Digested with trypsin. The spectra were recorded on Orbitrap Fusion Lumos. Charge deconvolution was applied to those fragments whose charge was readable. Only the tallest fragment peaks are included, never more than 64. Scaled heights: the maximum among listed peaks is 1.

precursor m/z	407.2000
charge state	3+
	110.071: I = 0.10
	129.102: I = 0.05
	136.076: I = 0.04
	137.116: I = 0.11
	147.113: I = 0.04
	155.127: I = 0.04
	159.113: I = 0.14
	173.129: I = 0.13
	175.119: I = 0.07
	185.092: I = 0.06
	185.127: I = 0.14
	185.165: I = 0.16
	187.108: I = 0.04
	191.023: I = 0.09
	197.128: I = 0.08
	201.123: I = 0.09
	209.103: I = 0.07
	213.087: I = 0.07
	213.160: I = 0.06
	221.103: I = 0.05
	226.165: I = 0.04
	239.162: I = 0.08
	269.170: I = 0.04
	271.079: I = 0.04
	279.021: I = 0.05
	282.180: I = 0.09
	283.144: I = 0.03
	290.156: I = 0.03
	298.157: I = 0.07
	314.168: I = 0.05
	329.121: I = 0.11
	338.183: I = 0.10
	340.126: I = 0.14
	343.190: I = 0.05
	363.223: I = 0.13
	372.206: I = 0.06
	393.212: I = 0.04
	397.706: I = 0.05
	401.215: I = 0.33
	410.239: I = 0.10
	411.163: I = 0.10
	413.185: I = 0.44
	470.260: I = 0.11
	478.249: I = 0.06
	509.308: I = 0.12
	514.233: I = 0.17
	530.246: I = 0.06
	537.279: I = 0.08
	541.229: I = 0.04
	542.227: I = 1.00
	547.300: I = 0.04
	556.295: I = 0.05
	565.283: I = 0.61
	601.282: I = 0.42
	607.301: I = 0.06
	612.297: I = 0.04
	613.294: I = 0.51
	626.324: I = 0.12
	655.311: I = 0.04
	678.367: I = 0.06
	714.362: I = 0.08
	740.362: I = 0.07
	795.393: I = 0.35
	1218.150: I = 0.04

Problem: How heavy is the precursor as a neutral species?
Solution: Applying (m/z − 1.00728) × 3 yields 1218.578 Da.

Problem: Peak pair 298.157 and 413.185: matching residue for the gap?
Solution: The step is 115.028; aspartate (D) has residue mass 115.027 and matches it.

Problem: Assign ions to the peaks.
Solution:
ion	m/z
y1	155.127
y2	226.165
y3	363.223
y4	478.249
y5	565.283
y5(2+)	283.144
y6	678.367
b2	298.157
b3	413.185
b4	542.227
b5	655.311
y1-18	137.116
a4	514.233
SDH internal	340.126
SDHA internal	411.163
immonium H	110.071

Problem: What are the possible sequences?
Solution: R(+10)MDEISDHAK(+8)
Confidence: very high, 99%

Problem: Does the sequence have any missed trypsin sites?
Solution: No site was missed.

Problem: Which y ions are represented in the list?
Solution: y1, y2, y3, y4, y5 and y6.

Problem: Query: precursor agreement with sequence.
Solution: The deviation from the calculated m/z of 407.2000 is 0.0 ppm.

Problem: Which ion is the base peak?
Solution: Peak at m/z 542.227, assigned b4: the first 4 residues (RMDE), charge 1+.